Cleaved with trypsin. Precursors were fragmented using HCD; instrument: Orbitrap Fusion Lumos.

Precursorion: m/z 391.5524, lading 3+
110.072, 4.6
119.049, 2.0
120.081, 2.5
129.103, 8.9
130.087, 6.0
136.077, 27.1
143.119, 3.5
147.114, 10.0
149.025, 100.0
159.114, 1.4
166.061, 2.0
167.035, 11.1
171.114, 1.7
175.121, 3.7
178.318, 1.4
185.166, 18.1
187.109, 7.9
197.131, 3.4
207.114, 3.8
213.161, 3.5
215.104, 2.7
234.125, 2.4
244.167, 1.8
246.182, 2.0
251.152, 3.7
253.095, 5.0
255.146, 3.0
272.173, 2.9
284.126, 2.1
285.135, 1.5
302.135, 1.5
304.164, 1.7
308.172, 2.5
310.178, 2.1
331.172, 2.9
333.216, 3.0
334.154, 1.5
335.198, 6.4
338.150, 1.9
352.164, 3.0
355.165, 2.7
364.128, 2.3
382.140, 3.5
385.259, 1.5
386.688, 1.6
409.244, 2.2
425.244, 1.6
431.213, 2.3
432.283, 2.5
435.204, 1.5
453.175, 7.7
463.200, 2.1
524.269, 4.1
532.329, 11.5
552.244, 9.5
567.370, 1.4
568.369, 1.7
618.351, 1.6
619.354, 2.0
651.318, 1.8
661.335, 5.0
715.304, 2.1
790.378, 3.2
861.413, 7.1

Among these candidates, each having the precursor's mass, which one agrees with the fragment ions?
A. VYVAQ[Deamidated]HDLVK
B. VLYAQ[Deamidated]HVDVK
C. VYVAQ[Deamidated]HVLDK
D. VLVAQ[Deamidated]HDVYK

D

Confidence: almost certain, 99%
Marked peaks: y1 147.114; y2 310.178; y3 409.244; y4 524.269; y5 661.335; y5^2+ 331.172; y6 790.378; y7 861.413; y7^2+ 431.213; b2 213.161; y1-18 129.103; y1-17 130.087; y6-18^2+ 386.688; a2 185.166; internal AQ[Deamidated]H 338.150; internal HDV 352.164; internal Q[Deamidated]HD 382.140; internal AQ[Deamidated]HD 453.175; Imm-H 110.072; Imm-Y 136.077